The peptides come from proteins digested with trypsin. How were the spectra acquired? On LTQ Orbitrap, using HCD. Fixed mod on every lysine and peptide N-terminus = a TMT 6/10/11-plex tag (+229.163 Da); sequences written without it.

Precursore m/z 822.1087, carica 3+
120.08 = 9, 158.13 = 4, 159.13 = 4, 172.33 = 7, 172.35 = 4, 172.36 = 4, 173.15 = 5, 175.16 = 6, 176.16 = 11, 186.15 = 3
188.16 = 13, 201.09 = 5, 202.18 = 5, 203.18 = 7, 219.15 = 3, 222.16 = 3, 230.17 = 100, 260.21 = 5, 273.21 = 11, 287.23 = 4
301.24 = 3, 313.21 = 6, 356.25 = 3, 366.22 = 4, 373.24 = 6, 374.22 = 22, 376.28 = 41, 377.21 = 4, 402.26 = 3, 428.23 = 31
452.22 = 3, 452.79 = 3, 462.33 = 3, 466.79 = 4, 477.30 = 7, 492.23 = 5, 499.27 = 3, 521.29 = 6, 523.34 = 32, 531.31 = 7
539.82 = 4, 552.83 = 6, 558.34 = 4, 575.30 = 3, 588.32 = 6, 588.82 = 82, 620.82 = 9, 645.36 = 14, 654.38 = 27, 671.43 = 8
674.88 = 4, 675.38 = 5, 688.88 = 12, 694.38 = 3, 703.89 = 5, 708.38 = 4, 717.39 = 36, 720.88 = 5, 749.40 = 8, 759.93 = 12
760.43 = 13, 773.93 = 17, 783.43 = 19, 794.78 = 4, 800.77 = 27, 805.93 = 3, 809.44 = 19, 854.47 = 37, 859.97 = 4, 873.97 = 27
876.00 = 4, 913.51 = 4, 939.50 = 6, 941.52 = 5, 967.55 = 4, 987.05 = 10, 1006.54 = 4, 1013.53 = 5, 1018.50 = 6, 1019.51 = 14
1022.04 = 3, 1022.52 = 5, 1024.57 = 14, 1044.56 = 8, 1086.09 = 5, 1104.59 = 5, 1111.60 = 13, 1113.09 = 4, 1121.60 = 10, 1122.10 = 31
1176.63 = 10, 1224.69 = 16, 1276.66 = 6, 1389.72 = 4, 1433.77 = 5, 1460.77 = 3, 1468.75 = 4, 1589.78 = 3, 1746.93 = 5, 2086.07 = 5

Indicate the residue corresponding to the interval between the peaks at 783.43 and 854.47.
That is a gap of 71.04, so it matches alanine (A) (residue mass 71.04).

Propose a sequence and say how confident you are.
M[+15.9949]DFKEDLSGIAEMFK (0.99)

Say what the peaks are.
immonium F = 120.08, tag ion = 230.17, y1+ = 376.28, b1+ = 377.21, b2-CH4SO+ = 428.23, b2+ = 492.23, y2+ = 523.34, b3-CH4SO+ = 575.30, b6++ = 620.82, y3+ = 654.38, b8++ = 720.88, y4+ = 783.43, p-CH4SO+++ = 800.77, b10++ = 805.93, y5+ = 854.47, y12++ = 913.51, y6+ = 967.55, y13++ = 987.05, y7+ = 1024.57, y14++ = 1044.56, y8+ = 1111.60, b6-CH4SO+ = 1176.63, y9+ = 1224.69, b9-CH4SO+ = 1433.77, y11+ = 1468.75, b12-CH4SO+ = 1746.93

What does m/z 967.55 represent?
Ion y6+ is the peak at m/z 967.55: the last 6 residues (IAEMFK), charge 1+.